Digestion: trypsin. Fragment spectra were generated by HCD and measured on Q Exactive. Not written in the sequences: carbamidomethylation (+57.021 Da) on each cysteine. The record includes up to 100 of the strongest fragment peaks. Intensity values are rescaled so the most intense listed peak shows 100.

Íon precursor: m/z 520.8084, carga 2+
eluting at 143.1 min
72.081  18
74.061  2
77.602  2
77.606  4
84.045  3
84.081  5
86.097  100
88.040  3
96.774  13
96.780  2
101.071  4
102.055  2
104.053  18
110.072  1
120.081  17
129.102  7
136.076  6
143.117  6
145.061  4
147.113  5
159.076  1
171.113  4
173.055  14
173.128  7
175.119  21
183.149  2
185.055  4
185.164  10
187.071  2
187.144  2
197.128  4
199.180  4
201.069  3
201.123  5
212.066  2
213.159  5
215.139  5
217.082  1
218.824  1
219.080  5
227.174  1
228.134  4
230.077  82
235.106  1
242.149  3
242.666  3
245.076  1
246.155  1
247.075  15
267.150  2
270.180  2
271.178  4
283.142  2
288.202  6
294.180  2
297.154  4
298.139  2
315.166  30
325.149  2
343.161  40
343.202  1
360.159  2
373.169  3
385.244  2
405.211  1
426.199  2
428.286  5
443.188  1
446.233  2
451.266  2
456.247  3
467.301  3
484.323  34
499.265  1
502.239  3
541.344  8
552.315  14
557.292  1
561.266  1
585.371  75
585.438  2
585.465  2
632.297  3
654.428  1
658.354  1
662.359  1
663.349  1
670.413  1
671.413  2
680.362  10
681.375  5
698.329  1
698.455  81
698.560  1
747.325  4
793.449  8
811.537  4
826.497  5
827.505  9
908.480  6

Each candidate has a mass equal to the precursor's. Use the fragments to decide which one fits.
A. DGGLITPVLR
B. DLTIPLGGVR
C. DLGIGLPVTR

Chosen: A (DGGLITPVLR).

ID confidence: 0.99
Assigned peaks: L/I immonium at 86.097 | b(3)+ at 230.077 | y(6)+ at 698.455 | y(5)+ at 585.371 | b(4)+ at 343.161 | y(4)+ at 484.323 | a(4)+ at 315.166 | y(1)+ at 175.119 | V immonium at 72.081 | b(2)+ at 173.055 | internal-VL-CO at 185.164 | y(2)+ at 288.202 | internal-GL-CO at 143.117 | internal-IT at 215.139 | internal-VL at 213.159 | internal-LI-CO at 199.180 | a(2)+ at 145.061 | internal-PV at 197.128 | y(2)-NH3+ at 271.178 | y(7)+ at 811.537 | internal-GL at 171.113 | internal-GGL at 228.134 | a(1)+ at 88.040 | b(5)+ at 456.247 | y(4)-NH3+ at 467.301 | b(4)-H2O+ at 325.149 | internal-IT-CO at 187.144 | b(3)-H2O+ at 212.066 | internal-GLIT at 385.244 | T immonium at 74.061 | b(6)+ at 557.292 | internal-LI at 227.174